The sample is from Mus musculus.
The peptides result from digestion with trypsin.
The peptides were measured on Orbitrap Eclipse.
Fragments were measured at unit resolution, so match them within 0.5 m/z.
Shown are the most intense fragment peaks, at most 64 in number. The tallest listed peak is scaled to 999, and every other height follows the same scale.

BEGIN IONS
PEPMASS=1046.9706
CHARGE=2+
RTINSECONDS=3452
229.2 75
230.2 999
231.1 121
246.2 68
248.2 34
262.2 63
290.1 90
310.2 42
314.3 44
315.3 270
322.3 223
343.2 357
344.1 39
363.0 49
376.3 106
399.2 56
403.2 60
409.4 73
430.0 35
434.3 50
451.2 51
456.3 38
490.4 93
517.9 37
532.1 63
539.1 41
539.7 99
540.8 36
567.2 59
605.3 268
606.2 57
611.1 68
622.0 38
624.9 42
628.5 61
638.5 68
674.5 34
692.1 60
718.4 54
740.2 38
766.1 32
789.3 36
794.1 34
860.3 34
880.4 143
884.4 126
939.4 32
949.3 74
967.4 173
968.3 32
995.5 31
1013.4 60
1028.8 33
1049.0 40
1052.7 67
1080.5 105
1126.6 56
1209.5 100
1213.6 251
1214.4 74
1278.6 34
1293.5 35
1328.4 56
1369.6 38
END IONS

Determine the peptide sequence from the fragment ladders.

Given a precursor m/z of 1046.9706 and a charge of 2+, the neutral mass equals 2091.927 Da.

y ladder, read from the C-terminal end, beginning with water plus a proton (19.018):
y2 322.3: +303.3 = possibly F + R, or M(+15.99) + R
y3 451.2: +128.9 = E
y(n) 884.4: +433.2 = an unresolved gap
y(n) 1013.4: +129.0 = E
y(n) 1126.6: +113.2 = L/I
y(n) 1213.6: +87.0 = S
y(n) 1328.4: +114.8 = D
Last y ion to whole peptide (MH+): 764.5 = an unresolved gap

From a start of one proton (1.007), the b ions read from the N-terminal end:
b1 343.2: +342.2 = L/I with the terminal +229.16
b2 490.4: +147.2 = F
b3 605.3: +114.9 = D
b5 880.4: +275.1 = possibly C(+57.02) + D, or F + Q, or M(+15.99) + Q
b6 967.4: +87.0 = S
b7 1080.5: +113.1 = L/I
b8 1209.5: +129.0 = E
b9 1369.6: +160.1 = C(+57.02)

Joining the ladders at b 605.3 and y 1328.4: 160.2 = C(+57.02)
Joining the ladders at b 1369.6 and y 451.2: 273.1 = possibly C(+57.02) + L/I, or S + W

These steps get as far as [TMT6plex]-LFDC[Carbamidomethyl]DSLEC[Carbamidomethyl]{273.1}E{303.3}, leaving the gaps open. Read L as L or I.

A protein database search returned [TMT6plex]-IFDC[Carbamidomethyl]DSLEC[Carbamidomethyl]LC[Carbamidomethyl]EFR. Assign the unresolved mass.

LC[Carbamidomethyl] accounts for the 273.1 gap (calc. 273.115).
FR accounts for the 303.3 gap (calc. 303.170).
Its calculated mass is 2091.927 Da, and the precursor gives 2091.927.

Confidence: confident, 99%
Labelled peaks: 315.3 -> a1; 322.3 -> y2; 343.2 -> b1; 434.3 -> y3-NH3; 451.2 -> y3; 490.4 -> b2; 605.3 -> b3; 606.2 -> b3+i; 880.4 -> b5; 884.4 -> y6; 939.4 -> a6; 949.3 -> b6-H2O; 967.4 -> b6; 968.3 -> b6+i; 995.5 -> y7-H2O; 1013.4 -> y7; 1080.5 -> b7; 1126.6 -> y8; 1209.5 -> b8; 1213.6 -> y9; 1214.4 -> y9+i; 1328.4 -> y10; 1369.6 -> b9